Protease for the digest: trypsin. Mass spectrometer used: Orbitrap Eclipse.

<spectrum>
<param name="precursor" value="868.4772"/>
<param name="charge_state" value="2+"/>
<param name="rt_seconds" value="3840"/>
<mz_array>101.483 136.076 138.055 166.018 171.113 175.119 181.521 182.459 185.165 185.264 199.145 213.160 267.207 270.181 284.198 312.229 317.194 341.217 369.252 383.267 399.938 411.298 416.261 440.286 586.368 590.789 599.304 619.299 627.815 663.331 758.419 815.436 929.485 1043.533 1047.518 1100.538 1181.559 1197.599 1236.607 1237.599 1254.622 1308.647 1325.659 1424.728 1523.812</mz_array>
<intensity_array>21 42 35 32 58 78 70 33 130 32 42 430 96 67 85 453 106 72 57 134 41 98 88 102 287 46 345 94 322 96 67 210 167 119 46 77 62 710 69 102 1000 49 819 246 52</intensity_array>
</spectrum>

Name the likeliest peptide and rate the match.
VLVVAGPGNNGGDGLVAAR - near certain

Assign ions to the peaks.
175.119: y1; 317.194: y3; 416.261: y4; 586.368: y6; 758.419: y8; 815.436: y9; 929.485: y10; 1043.533: y11; 1100.538: y12; 1197.599: y13; 599.304: y13 2+; 1254.622: y14; 627.815: y14 2+; 1325.659: y15; 663.331: y15 2+; 1424.728: y16; 213.160: b2; 312.229: b3; 411.298: b4; 590.789: y13-NH3 2+; 1236.607: y14-H2O; 1237.599: y14-NH3; 619.299: y14-NH3 2+; 185.165: a2; 171.113: int VA; 199.145: int VV; 270.181: int VVA; 284.198: int LVA; 341.217: int GLVA; 383.267: int LVVA

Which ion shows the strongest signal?
It is y14 at m/z 1254.622: the last 14 residues (GPGNNGGDGLVAAR), charge 1+.